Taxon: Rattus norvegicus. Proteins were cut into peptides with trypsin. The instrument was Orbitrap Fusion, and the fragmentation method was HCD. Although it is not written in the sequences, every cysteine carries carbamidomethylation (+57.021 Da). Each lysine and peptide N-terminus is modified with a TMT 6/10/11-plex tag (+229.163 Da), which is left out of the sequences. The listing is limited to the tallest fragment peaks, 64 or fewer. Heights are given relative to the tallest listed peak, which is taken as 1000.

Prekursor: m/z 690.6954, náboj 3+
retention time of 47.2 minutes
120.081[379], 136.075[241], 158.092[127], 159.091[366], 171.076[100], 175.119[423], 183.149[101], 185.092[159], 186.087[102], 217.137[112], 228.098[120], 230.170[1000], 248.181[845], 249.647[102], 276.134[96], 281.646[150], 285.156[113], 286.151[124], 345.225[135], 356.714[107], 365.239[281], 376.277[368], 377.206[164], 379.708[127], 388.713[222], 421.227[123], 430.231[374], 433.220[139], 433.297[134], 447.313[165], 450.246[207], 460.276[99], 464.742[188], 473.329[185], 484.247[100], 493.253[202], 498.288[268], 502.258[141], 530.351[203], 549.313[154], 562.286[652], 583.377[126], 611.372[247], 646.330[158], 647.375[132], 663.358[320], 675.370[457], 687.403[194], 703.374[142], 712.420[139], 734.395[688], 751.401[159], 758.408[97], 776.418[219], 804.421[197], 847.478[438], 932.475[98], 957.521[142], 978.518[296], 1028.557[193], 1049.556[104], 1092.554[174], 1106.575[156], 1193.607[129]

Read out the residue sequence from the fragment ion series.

For precursor m/z 690.6954 and charge 3+: neutral mass 2069.064 Da.

With water plus a proton (19.018) as the starting point, the y ladder from the C-terminus reads:
y1 175.119: +156.101 = R
y3 450.246: +275.127 = a gap consistent with F + Q
y4 549.313: +99.067 = V
y5 663.358: +114.045 = N
y6 734.395: +71.037 = A
y7 847.478: +113.083 = L/I
y8 978.518: +131.040 = M
y9 1049.556: +71.038 = A
y10 1106.575: +57.019 = G
y11 1193.607: +87.032 = S
Gap between the last y ion and the whole peptide (MH+): 876.46 = an unread stretch

b-ion ladder, read starting at the N-terminus, from a single proton (1.007):
b1 377.206: +376.199 = M(+15.99) with the terminal +229.16
b3 562.286: +185.080 = a gap consistent with A + N, or G + Q
b4 675.370: +113.084 = L/I
b5 776.418: +101.048 = T
b? 1092.554: +316.136 = a gap consistent with C(+57.02) + R

Joining the ladders at b 776.418 and y 1193.607: 101.05 = T

Together the steps give M(+15.99)<gap 185.080>LTTSGAMLANV<gap 275.127>R, with each open stretch written as its mass. L = Leu or Ile.

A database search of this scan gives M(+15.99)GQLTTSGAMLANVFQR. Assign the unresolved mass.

185.080: GQ, 185.080 by calculation
275.127: FQ, 275.127 by calculation
Its calculated mass is 2069.060 Da, and the precursor gives 2069.064.

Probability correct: 99%
Fragment assignments: 230.170 whole tag | 734.395 y6 | 562.286 b3 | 675.370 b4 | 847.478 y7 | 175.119 y1 | 120.081 imm F | 663.358 y5 | 978.518 y8 | 498.288 b3-CH4SO | 611.372 b4-CH4SO | 776.418 b5 | 450.246 y3 | 1028.557 b9-CH4SO | 1092.554 b9 | 377.206 b1 | 646.330 y5-NH3 | 1106.575 y10 | 549.313 y4 | 957.521 b8-CH4SO | 433.220 y3-NH3 | 712.420 b5-CH4SO | 647.375 a4 | 1193.607 y11 | 158.092 y1-NH3 | 286.151 y2-NH3 | 285.156 int. ANV | 1049.556 y9 | 758.408 b5-H2O